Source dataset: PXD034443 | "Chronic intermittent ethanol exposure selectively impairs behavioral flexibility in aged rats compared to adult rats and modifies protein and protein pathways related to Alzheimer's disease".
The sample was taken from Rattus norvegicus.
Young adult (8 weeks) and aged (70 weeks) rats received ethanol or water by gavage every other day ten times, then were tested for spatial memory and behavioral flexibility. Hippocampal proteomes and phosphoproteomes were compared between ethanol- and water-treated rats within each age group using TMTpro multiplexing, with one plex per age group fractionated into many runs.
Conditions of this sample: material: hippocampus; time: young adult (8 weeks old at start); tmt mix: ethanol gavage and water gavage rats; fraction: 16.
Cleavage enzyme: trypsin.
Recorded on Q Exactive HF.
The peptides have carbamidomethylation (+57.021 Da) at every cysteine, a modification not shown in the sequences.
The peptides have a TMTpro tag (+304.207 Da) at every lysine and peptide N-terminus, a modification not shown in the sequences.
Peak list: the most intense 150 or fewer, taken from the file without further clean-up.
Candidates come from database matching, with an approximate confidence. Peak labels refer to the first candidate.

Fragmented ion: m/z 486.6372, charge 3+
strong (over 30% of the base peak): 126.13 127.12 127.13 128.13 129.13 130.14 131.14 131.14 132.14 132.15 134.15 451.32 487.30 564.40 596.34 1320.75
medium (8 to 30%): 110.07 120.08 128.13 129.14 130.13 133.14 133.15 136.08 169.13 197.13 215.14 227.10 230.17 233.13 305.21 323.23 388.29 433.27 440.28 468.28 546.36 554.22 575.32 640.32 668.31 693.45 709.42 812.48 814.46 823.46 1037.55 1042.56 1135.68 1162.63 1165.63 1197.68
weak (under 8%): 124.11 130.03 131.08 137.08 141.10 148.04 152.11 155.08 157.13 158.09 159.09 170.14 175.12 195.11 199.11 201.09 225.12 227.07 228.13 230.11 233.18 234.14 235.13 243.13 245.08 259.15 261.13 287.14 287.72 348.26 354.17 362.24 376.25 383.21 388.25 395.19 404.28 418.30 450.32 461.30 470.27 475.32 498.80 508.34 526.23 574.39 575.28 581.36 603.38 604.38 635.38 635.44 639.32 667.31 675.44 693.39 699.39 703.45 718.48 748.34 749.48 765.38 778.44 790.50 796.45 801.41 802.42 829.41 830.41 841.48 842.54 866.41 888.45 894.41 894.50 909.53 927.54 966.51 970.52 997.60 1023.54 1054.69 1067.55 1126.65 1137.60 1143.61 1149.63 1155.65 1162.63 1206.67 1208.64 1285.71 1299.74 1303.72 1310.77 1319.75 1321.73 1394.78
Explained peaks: 451.32 -> y1, 564.40 -> y2, 635.44 -> y3, 749.48 -> y4, 433.27 -> b1, 596.34 -> b2, 709.42 -> b3, 823.46 -> b4, 894.50 -> b5, 136.08 -> immonium Y, 305.21 -> tag ion, 126.13 -> reporter, 127.12 -> reporter, 127.13 -> reporter, 128.13 -> reporter, 128.13 -> reporter, 129.13 -> reporter, 129.14 -> reporter, 130.13 -> reporter, 130.14 -> reporter, 131.14 -> reporter, 131.14 -> reporter, 132.14 -> reporter, 132.15 -> reporter, 133.14 -> reporter, 133.15 -> reporter, 134.15 -> reporter, 137.08 -> immonium Y 13C
Candidate: QYINAIK
Probability correct: 60%
Could also be: GAYLNALK, 25%